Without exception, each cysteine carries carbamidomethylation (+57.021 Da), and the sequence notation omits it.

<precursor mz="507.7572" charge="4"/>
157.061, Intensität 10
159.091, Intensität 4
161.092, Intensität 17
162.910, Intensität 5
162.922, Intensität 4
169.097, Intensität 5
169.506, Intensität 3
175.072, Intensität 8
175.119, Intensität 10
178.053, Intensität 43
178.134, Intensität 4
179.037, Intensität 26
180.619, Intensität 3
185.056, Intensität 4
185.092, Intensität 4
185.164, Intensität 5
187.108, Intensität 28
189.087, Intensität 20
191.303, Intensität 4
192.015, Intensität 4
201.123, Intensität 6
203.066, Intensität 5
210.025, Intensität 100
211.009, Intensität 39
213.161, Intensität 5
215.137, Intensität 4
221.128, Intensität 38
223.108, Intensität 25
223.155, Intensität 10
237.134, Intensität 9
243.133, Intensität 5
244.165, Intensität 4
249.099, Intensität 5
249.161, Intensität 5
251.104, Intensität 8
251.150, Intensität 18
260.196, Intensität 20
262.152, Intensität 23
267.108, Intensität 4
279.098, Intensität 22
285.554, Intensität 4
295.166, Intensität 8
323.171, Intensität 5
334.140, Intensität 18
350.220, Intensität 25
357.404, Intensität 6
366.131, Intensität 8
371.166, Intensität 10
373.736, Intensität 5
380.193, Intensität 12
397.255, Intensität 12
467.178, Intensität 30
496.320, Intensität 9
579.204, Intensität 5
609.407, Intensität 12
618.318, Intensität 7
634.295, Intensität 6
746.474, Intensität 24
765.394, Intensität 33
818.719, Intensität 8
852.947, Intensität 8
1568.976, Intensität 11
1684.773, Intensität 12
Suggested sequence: TSYDVSDSGQLEHIVHLK 90%
Modified residues: none | Elemental formula: C88H138N24O31 | Theoretical neutral mass: 2026.9960 Da | Mass error: +1.8 ppm | Explained intensity: 17% | Bond coverage: 7 of 17 | Neutral mass: 2027.000 Da
Peak assignments:
- a2, 161.09
- b2, 189.09
- y2, 260.20
- b3-H2O, 334.14
- y6 2+, 373.74
- y3, 397.26
- b4, 467.18
- y4, 496.32
- y5, 609.41

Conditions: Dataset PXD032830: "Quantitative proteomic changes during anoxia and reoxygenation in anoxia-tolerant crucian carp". Recorded for this sample: organism: Carassius carassius. Protease for the digest: trypsin. MS used: Q Exactive.